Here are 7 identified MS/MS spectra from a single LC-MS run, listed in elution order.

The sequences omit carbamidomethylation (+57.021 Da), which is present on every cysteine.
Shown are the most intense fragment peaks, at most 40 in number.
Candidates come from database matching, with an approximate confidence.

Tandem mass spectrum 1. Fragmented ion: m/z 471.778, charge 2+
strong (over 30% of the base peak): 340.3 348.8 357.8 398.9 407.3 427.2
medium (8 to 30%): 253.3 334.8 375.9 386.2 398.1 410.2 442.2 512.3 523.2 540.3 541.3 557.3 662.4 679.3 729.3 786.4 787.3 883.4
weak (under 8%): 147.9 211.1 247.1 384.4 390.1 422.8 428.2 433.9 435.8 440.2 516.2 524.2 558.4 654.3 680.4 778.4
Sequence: RGGGVLRVE
Certainty: 99%
Explained intensity: 53%
Fragment ions: b7++ = 348.8, b5 = 427.2, b6 = 540.3, b7-NH3 = 679.3, y8 = 786.4, b5-NH3 = 410.2, a6 = 512.3, y7 = 729.3, b6-NH3 = 523.2, y8 isotope = 787.3, b3-H2O = 253.3, y3-NH3 = 386.2, b6 isotope = 541.3, b7-NH3 isotope = 680.4, b5 isotope = 428.2, y2 = 247.1, y1 = 147.9, y4 = 516.2, b8-NH3 = 778.4, y6-H2O = 654.3

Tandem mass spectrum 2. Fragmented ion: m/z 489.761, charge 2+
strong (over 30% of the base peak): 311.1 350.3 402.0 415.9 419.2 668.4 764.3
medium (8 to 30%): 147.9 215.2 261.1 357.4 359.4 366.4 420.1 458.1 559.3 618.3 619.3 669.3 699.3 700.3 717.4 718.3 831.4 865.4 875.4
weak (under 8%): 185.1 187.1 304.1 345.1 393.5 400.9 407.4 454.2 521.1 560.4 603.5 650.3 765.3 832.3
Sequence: ITKDPIYE
Certainty: 99%
Explained intensity: 40%
Fragment ions: b6 = 668.4, y2 = 311.1, y6 = 764.3, y5-H2O = 618.3, b7 = 831.4, y7 = 865.4, b4 = 458.1, y5-H2O isotope = 619.3, b2 = 215.2, b6 isotope = 669.3, y1 = 147.9, a2 = 187.1, b6-H2O = 650.3, y6 isotope = 765.3, y4 = 521.1, b7 isotope = 832.3

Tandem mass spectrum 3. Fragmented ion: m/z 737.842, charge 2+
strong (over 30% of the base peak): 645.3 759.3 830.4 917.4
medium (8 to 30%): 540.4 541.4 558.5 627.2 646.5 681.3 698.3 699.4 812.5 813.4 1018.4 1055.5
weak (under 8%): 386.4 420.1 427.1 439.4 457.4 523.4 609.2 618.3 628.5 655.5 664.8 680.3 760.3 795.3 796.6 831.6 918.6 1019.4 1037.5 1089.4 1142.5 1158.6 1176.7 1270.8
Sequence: ANISATSANPQSQGE
Certainty: 99%
Explained intensity: 75%
Fragment ions: y6 or b7 = 645.3, y7 = 759.3, y9 = 917.4, y8 = 830.4, b8-H2O = 698.3, b9-H2O = 812.5, b6 = 558.5, y10 = 1018.4, y6-H2O or b7-H2O = 627.2, b11 = 1055.5, b6-H2O = 540.4, y11 = 1089.4, y7 isotope = 760.3, y9 isotope = 918.6, y4 = 420.1, b5 = 457.4, b11-H2O = 1037.5, y8 isotope = 831.6, y10 isotope = 1019.4, y12-H2O = 1158.6, b12 = 1142.5

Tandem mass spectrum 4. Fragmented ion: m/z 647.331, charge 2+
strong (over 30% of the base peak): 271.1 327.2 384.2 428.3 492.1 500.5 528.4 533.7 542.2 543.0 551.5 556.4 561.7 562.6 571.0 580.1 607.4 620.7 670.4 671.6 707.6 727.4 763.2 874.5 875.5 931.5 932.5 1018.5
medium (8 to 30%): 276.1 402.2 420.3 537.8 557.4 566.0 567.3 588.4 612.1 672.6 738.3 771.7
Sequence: ATVRGANGFGSTGV
Certainty: 99%
Explained intensity: 41%
Fragment ions: b9 = 874.5, b10 = 931.5, b7 = 670.4, b6 = 556.4, a6 = 528.4, b9 isotope = 875.5, b11 = 1018.5, b8 = 727.4, b10 isotope = 932.5, b4 = 428.3, y5 = 420.3, y5-H2O = 402.2, y13++ = 612.1, y8 = 738.3, y6 = 567.3, y3 = 276.1

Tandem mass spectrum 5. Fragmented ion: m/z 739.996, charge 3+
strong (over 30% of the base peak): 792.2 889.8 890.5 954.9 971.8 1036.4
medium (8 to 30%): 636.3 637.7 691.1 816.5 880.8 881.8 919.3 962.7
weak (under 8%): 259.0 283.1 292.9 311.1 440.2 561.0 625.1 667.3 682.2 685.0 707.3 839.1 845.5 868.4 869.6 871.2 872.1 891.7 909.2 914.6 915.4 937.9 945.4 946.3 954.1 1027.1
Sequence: FYATWCGHCKSLAPVYEE
Certainty: 90%
Explained intensity: 63%
Fragment ions: y17++ or b17++ = 1036.4, b16++ = 971.8, b13++ = 792.2, y16++ = 954.9, b15++ = 889.8, b15-H2O++ = 880.8, y15++ = 919.3, y5 = 636.3, b16-H2O++ = 962.7, b2 = 311.1, y3 = 440.2, y6 = 707.3

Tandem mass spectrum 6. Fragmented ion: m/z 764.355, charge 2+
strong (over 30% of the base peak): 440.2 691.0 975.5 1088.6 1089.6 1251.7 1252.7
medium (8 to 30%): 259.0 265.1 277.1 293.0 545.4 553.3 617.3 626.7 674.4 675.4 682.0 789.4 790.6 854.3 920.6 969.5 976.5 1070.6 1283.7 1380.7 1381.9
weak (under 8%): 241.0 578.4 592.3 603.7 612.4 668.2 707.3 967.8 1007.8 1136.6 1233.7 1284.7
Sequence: MLTKAEDWLYEE
Certainty: 99%
Explained intensity: 79%
Fragment ions: b9 = 1088.6, b10 = 1251.7, b8 = 975.5, b10 isotope = 1252.7, b9 isotope = 1089.6, y3 = 440.2, b11++ = 691.0, b6 = 674.4, b7 = 789.4, y2-H2O = 259.0, b11-H2O++ = 682.0, y4 = 553.3, b8 isotope = 976.5, y10 = 1283.7, y6 = 854.3, b5 = 545.4, b11 = 1380.7, y2 = 277.1, b6 isotope = 675.4, b9-H2O = 1070.6, b7 isotope = 790.6, b10-H2O = 1233.7, y10 isotope = 1284.7

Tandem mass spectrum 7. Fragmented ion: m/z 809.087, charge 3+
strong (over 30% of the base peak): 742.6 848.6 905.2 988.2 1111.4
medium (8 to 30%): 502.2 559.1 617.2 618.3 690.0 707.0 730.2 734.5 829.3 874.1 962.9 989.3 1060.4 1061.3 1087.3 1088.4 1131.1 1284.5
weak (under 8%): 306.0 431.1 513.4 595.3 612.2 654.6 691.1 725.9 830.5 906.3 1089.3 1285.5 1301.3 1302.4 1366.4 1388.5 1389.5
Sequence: (ac)-SEEQVNGVTQAVKALVLDPVTGE
Certainty: 90%
Explained intensity: 60%
Fragment ions: b16++ or y17++ = 848.6, b17++ = 905.2, b14++ = 742.6, b21++ = 1111.4, y6 = 617.2, b13++ = 707.0, y7 = 730.2, b20++ = 1060.4, b12 = 1284.5, y6 isotope = 618.3, b18++ = 962.9, y8 = 829.3, y5 = 502.2, b12 isotope = 1285.5, y3 = 306.0

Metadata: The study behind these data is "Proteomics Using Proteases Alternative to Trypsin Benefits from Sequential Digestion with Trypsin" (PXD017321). Organism(s): Schizosaccharomyces pombe OY26. Experimental condition: strain: oy26; material: whole cell lysate; extract: in-gel digest with GluC. Digestion protease: Glu-C. Fragmentation by CID; spectra measured on LTQ Orbitrap Elite. MS2 resolution: low (0.5 m/z tolerance).